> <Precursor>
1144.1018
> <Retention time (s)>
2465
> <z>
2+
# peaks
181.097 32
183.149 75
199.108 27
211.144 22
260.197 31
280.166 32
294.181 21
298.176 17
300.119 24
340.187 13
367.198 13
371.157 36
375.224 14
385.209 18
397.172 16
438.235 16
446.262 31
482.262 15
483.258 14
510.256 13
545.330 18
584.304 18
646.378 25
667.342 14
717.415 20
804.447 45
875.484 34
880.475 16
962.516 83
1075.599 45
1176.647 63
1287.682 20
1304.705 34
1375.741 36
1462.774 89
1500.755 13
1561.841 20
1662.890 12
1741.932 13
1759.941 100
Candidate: ESTPIPTVSAQTLSASATVADLK
How sure: very strong, 99%
Next best: nothing close
Theoretical neutral mass: 2286.1955 Da
Cleavages seen: 17 of 22
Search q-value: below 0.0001
Source protein: Regulator of chromosome condensation, RCC1 (Fjoh_1189, A5FKP6)
Taxon: Flavobacterium johnsoniae
Neutral mass: 2286.189 Da
Order not shown by the fragments: E1-I5, L22-K23
Labelled peaks: internal-TP-H2O at 181.097, internal-PI-CO at 183.149, internal-TP at 199.108, internal-PI at 211.144, y2+ at 260.197, internal-PTV-H2O at 280.166, internal-PTV at 298.176, b3-H2O+ at 300.119, y3+ at 375.224, internal-PTVS at 385.209, b4-H2O+ at 397.172, y4+ at 446.262, b5-H2O+ at 510.256, y5+ at 545.330, internal-PTVSAQ at 584.304, y6+ at 646.378, y7+ at 717.415, y8+ at 804.447, y9+ at 875.484, y18++ at 880.475, y10+ at 962.516, y11+ at 1075.599, y12+ at 1176.647, y13-NH3+ at 1287.682, y13+ at 1304.705, y14+ at 1375.741, y15+ at 1462.774, y16+ at 1561.841, y17+ at 1662.890, y18-H2O+ at 1741.932, y18+ at 1759.941

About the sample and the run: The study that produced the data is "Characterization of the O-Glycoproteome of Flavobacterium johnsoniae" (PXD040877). Source species: Flavobacterium johnsoniae UW101. The sample: strain: UW101; extract: SDS-PAGE gel bands, trypsin digest. Protein digestion was performed with trypsin. Note that the instrument was Orbitrap Fusion Lumos.